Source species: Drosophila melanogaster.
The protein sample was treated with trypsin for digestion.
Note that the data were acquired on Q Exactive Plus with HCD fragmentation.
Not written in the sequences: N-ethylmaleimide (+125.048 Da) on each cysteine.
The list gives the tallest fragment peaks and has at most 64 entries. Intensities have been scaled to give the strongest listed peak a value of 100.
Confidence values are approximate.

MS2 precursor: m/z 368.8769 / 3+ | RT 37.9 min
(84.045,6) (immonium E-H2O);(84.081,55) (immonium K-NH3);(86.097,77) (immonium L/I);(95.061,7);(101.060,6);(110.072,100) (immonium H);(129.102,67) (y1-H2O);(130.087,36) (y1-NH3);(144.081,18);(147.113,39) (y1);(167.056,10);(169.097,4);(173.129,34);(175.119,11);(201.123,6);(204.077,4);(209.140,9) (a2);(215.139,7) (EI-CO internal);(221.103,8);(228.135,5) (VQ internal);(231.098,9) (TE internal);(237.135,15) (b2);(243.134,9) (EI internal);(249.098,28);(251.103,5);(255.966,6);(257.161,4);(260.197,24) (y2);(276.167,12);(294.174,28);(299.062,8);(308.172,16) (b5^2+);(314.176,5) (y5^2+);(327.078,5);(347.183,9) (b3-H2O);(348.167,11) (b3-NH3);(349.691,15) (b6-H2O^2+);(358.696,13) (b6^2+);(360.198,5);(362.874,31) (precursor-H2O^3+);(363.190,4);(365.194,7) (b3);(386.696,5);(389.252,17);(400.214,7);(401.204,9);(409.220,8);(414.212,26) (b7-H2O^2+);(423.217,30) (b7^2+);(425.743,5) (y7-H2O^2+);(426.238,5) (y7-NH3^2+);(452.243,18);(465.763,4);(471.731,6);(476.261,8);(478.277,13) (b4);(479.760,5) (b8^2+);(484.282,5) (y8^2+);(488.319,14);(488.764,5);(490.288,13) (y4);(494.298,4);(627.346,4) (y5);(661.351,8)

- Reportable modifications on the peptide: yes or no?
  No.

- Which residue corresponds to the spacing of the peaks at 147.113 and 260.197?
  The step is 113.084; leucine or isoleucine (L/I) has residue mass 113.084 and matches it.

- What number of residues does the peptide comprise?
  Length: 9 residues.

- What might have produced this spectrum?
  HVQLHTEIK
Conf.: firm

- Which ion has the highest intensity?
  Assignment for m/z 110.072: immonium H, i.e. the immonium ion of histidine.

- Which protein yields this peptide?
  Uncharacterized protein, isoform G (Dmel\CG10543, A0A6M3Q7L9), residues 884 to 892 (other genes whose proteins hold it: 2).

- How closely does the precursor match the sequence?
  A theoretical m/z of 368.8769 puts the error at +0.1 ppm.